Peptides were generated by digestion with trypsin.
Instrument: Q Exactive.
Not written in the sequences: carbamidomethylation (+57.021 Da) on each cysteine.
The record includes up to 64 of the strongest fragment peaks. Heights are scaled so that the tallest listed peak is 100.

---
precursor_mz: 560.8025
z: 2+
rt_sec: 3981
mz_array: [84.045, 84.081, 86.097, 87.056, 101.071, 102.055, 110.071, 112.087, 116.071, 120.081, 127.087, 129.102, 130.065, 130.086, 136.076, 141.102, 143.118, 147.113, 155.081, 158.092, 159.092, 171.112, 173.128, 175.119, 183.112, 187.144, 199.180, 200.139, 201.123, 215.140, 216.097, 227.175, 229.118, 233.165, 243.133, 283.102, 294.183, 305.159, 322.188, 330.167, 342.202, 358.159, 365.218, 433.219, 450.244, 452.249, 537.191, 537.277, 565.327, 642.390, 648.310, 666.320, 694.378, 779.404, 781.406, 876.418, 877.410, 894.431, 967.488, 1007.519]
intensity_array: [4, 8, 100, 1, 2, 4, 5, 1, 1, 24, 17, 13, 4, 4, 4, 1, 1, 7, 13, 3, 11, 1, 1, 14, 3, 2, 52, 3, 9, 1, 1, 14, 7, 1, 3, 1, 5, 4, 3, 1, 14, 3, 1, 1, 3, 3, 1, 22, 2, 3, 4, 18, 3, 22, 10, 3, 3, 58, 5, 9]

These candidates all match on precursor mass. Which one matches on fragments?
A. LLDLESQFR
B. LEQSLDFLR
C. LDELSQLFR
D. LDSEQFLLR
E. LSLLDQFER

The answer is A.

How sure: 0.99
Identified fragments: 86.097 -> L/I immonium, 894.431 -> y7, 199.180 -> a2, 120.081 -> F immonium, 537.277 -> y4, 779.404 -> y6, 666.320 -> y5, 175.119 -> y1, 342.202 -> b3, 227.175 -> b2, 781.406 -> b7-18, 201.123 -> internal LD-28, 1007.519 -> y8, 229.118 -> internal LD, 84.045 -> E-18 immonium, 305.159 -> y2-17, 648.310 -> y5-18, 102.055 -> E immonium, 877.410 -> y7-17, 358.159 -> internal DLE, 322.188 -> y2, 450.244 -> y3, 876.418 -> y7-18, 158.092 -> y1-17, 243.133 -> internal LE, 101.071 -> Q immonium, 216.097 -> internal SQ, 433.219 -> y3-17, 215.140 -> internal LE-28, 330.167 -> internal LES, 112.087 -> R-17 immonium
Probable co-eluting peptide: GPWSEISAFK/2 at m/z 561.29, with 147.113 -> y1, 155.081 -> b2, 294.183 -> y2, 365.218 -> y3, 452.249 -> y4, 694.378 -> y6, 967.488 -> y8